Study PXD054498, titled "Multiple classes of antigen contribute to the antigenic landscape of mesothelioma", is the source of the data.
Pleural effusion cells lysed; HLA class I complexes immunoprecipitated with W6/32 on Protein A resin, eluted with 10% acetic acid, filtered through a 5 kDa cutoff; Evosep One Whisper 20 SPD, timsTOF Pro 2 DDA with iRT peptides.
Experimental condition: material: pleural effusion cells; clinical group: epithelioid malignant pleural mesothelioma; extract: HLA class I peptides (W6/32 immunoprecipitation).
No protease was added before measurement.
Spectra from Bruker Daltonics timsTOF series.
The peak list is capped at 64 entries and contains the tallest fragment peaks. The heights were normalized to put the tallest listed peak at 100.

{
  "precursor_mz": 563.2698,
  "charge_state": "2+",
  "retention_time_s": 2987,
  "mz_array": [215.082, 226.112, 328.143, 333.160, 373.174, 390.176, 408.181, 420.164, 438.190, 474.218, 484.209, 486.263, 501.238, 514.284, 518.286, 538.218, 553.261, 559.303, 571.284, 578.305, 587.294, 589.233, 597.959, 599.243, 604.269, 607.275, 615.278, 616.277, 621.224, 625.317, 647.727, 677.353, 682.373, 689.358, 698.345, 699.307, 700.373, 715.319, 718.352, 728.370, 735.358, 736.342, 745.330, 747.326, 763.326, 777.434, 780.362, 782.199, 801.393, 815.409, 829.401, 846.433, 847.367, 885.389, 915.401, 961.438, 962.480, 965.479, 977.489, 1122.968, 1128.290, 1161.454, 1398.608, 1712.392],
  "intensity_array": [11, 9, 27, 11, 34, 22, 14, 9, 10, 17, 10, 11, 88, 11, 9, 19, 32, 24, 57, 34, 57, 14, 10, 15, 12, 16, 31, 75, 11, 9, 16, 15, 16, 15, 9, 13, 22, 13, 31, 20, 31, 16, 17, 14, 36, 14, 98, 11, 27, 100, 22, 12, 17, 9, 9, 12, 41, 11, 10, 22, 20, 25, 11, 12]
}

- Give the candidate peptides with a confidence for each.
  MTIPQFQNF - confident, 99%

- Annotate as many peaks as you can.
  {"b2-H2O": 215.082, "y3-H2O": 390.176, "y3": 408.181, "int IPQF": 486.263, "int PQFQ": 501.238, "y4-NH3": 538.218, "b5": 571.284, "int PQFQN": 615.278, "b6": 718.352, "y6-NH3": 763.326, "y6": 780.362}

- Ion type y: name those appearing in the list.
  y3 and y6.

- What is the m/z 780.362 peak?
  The peak at m/z 780.362 is the ion y6, which here means the last 6 residues (PQFQNF), charge 1+.